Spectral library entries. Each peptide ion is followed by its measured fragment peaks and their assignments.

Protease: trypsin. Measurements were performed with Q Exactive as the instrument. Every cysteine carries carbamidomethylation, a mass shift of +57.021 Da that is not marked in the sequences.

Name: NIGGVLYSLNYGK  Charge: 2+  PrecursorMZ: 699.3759
(101.072,6%);
(110.072,13%);
(120.081,55%);
(129.103,49%) y1-H2O;
(130.086,17%) y1-NH3;
(136.076,40%) immonium Y;
(141.102,20%);
(143.118,9%) internal IG-CO;
(147.113,15%) y1;
(155.118,28%);
(171.113,7%) internal IG;
(175.119,6%);
(183.113,29%) internal SL-H2O;
(186.124,7%) y2-H2O;
(199.181,18%);
(200.140,100%) a2;
(201.124,7%) internal SL;
(204.134,17%) y2;
(211.108,8%) b2-NH3;
(213.088,6%);
(214.119,5%) internal GGV;
(227.175,9%);
(228.135,30%) b2;
(244.165,7%);
(285.156,6%) b3;
(315.166,11%) internal SLN;
(317.177,8%);
(367.199,18%) y3;
(396.221,6%);
(442.482,5%);
(481.237,11%) y4;
(681.354,8%) y6;
(844.418,8%) y7;
(957.494,9%) y8;
(1117.510,6%);
(1154.577,6%);
(1170.632,5%) y11;
(1171.602,8%);
(1216.867,6%);
(1292.788,9%)
Assignment confidence: secure, 99%

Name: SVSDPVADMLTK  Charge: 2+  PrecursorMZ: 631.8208
(102.055,2%);
(104.054,4%) immonium M;
(110.072,9%);
(114.092,9%);
(120.081,5%);
(129.103,10%) y1-H2O;
(130.086,4%) y1-NH3;
(132.102,1%);
(136.076,13%);
(143.118,2%);
(147.113,6%) y1;
(157.134,2%);
(159.091,2%);
(159.113,100%) a2;
(169.134,12%) internal PV-CO;
(173.129,2%);
(175.119,2%);
(185.129,2%);
(187.108,26%) b2;
(187.145,2%) internal LT-CO;
(197.129,7%) internal PV;
(215.140,2%) internal LT;
(248.161,10%) y2;
(268.166,5%) internal PVA;
(274.143,1%) b3;
(318.112,3%) internal ADM;
(361.245,2%) y3;
(383.194,16%) internal DPVA;
(438.237,3%);
(492.285,6%) y4;
(514.235,6%) internal PVADM;
(599.321,2%);
(607.314,4%) y5;
(627.318,2%) internal PVADML;
(678.349,16%) y6;
(716.296,2%);
(777.415,6%) y7;
(874.472,30%) y8;
(876.468,2%);
(1076.522,6%) y10
Assignment confidence: secure, 99%

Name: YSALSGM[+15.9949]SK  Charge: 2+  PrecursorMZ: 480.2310
(101.071,3%);
(110.072,1%);
(119.050,8%);
(129.103,17%) y1-H2O;
(131.081,1%) internal SA-CO;
(136.076,100%) immonium Y;
(147.113,5%) y1;
(157.134,5%) internal AL-CO;
(159.077,3%) internal SA;
(171.077,3%);
(175.119,5%);
(178.087,10%);
(185.129,2%) internal AL;
(203.103,2%);
(216.066,3%);
(216.134,3%) y2-H2O;
(223.108,22%) a2;
(233.093,22%) b2-H2O;
(234.146,7%) y2;
(251.103,5%) b2;
(259.165,3%);
(288.204,3%);
(304.130,11%) b3-H2O;
(317.181,2%) y3-CH4SO;
(374.204,5%) y4-CH4SO;
(438.203,4%) y4;
(443.138,3%);
(461.237,18%) y5-CH4SO;
(525.235,14%) y5;
(546.285,2%);
(574.319,7%) y6-CH4SO;
(617.324,6%);
(638.318,7%) y6;
(645.357,13%) y7-CH4SO;
(709.352,6%) y7;
(728.356,2%);
(732.396,14%) y8-CH4SO;
(796.387,2%) y8;
(938.531,2%);
(939.496,2%)
Assignment confidence: secure, 99%

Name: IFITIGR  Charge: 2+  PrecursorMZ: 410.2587
(104.054,2%);
(110.071,2%);
(112.087,2%) immonium R-NH3;
(115.086,2%);
(116.071,2%);
(120.081,98%) immonium F;
(129.102,6%);
(136.076,1%);
(143.118,2%);
(147.113,1%);
(158.092,9%) y1-NH3;
(172.107,4%);
(175.119,19%) y1;
(187.144,19%) internal IT-CO;
(197.128,5%) internal IT-H2O;
(205.102,5%);
(215.113,19%) y2-NH3;
(215.139,13%) internal IT;
(228.134,1%);
(232.140,7%) y2;
(233.165,62%) a2;
(261.160,19%) b2;
(265.190,1%);
(267.088,1%);
(327.203,2%);
(328.198,10%) y3-NH3;
(344.196,3%) internal FIT-H2O;
(345.227,10%) y3;
(362.205,3%) internal FIT;
(402.245,2%);
(429.246,2%) y4-NH3;
(443.834,3%);
(446.273,57%) y4;
(541.346,2%) y5-H2O;
(542.332,3%) y5-NH3;
(559.271,1%);
(559.357,100%) y5;
(706.426,44%) y6;
(720.356,2%);
(724.389,2%)
Assignment confidence: secure, 99%